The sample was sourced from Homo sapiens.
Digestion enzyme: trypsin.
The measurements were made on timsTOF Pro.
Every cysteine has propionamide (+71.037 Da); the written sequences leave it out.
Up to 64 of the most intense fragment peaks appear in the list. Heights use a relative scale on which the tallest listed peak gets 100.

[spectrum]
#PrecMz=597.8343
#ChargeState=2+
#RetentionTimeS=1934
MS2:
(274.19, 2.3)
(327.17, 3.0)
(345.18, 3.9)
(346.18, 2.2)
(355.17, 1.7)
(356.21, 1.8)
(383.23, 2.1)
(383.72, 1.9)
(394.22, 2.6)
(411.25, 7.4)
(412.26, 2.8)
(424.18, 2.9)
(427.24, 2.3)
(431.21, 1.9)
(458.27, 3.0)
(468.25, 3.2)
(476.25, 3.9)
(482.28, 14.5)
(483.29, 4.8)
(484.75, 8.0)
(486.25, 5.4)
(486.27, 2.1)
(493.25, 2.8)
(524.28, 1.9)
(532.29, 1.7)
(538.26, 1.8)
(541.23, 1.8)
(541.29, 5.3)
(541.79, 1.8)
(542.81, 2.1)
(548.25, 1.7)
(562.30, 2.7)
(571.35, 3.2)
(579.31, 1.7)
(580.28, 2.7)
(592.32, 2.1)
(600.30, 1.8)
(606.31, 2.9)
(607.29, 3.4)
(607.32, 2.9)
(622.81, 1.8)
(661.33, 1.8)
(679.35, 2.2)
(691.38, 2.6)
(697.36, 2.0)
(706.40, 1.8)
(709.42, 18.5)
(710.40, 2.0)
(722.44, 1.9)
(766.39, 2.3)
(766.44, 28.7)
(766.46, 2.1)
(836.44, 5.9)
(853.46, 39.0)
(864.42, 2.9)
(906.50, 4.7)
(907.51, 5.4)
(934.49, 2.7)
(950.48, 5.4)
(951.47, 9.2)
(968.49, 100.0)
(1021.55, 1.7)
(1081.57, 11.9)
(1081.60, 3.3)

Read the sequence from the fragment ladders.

The neutral mass is 1193.654 Da for the 2+ precursor at m/z 597.8343.

y ions read from the C-terminal end; the starting point is water plus a proton (19.018):
y2 274.19: +255.17 = a mass that would fit R + V
y3 411.25: +137.06 = H
y4 482.28: +71.03 = A
y6 709.42: +227.14 = a mass that would fit A + R, or L/I + N, or Q + V
y7 766.44: +57.02 = G
y8 853.46: +87.02 = S
y9 968.49: +115.03 = D
y10 1081.57: +113.08 = L/I
From the last y ion to the whole peptide (MH+): 113.09 = L/I

These singly charged ions give only part of the sequence: LLDSG{227.14}AH{255.17}. L = Leu or Ile.

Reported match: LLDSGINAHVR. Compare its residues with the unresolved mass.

- IN: calculated 227.127, observed 227.14
- VR: calculated 255.170, observed 255.17
The whole peptide comes to 1193.652 Da, against 1193.654 measured.

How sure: very high
Identified fragments:
mz,ion
274.19,y2
411.25,y3
482.28,y4
709.42,y6
766.44,y7
383.72,y7++
853.46,y8
427.24,y8++
968.49,y9
484.75,y9++
1081.57,y10
541.29,y10++
486.25,b5
394.22,y3-NH3
579.31,y5-NH3
836.44,y8-NH3
950.48,y9-H2O
951.47,y9-NH3
532.29,y10-H2O++
468.25,b5-H2O
458.27,a5